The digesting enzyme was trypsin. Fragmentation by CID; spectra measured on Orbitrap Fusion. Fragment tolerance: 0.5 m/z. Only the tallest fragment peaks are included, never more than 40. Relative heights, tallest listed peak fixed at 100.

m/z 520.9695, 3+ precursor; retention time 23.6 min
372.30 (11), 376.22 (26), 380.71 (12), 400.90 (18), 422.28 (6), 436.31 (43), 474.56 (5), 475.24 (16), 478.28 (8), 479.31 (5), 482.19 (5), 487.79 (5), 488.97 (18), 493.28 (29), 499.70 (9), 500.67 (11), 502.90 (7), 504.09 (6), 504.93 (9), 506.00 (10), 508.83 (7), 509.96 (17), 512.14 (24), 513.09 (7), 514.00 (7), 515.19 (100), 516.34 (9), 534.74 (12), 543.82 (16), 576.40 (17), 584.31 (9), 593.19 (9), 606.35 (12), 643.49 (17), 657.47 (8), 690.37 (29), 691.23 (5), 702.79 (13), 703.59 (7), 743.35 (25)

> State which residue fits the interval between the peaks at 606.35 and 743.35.
The spacing comes out at 137.00. That corresponds to histidine (H), residue mass 137.06.

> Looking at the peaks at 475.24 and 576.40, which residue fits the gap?
The spacing comes out at 101.16. That corresponds to threonine (T), residue mass 101.05.

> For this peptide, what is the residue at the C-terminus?
K, lysine.

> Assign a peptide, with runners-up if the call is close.
#1 (+229.16)-FTQHQNTVK(+229.16): almost certain, 99%

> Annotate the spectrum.
376.22 [y1]; 475.24 [y2]; 576.40 [y3]; 690.37 [y4]; 606.35 [b3]; 743.35 [b4]; 372.30 [b4++]; 436.31 [b5++]; 493.28 [b6++]; 543.82 [b7++]; 534.74 [b7-H2O++]; 593.19 [b8++ or y8++]; 515.19 [precursor-H2O+++]; 691.23 [y4 13C]